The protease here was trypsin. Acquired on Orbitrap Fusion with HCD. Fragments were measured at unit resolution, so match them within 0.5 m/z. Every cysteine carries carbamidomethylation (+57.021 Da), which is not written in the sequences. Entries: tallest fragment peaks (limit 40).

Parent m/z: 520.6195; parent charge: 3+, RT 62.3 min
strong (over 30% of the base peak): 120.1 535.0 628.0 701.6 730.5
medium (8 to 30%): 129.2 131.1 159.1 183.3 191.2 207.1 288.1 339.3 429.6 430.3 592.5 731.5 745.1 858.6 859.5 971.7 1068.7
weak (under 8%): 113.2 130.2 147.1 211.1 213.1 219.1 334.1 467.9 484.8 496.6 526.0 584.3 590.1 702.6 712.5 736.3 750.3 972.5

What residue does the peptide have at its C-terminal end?
It is lysine (K).

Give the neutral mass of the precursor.
1558.837 Da [(m/z − 1.00728) × 3].

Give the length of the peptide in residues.
Number of residues: 16.

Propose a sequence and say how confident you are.
ASFADPLKGGADGLLK (99%)

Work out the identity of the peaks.
y11++ (535.0); y14++ (701.6); immonium F (120.1); y8 (730.5); y13++ (628.0); y15++ (745.1); a2 (131.1); y9 (858.6); y1-H2O (129.2); y4 (430.3); b2 (159.1); y8 isotope (731.5); y12++ (592.5); y9++ (429.6); y9 isotope (859.5); y10 (971.7); y11 (1068.7); y11-H2O++ (526.0); y1 (147.1); y10 isotope (972.5); y8-H2O (712.5)

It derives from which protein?
Toluene tolerance protein (BK022_15505, A0A1S1P7T9), residues 174 to 189 (not unique: other genes encoding it, 1).

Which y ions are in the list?
y1, y4, y8, y9, y10, y11, y12, y13, y14 and y15.

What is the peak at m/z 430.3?
That peak, m/z 430.3, is y4: the last 4 residues (GLLK), charge 1+.

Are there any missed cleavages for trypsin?
1, after K8.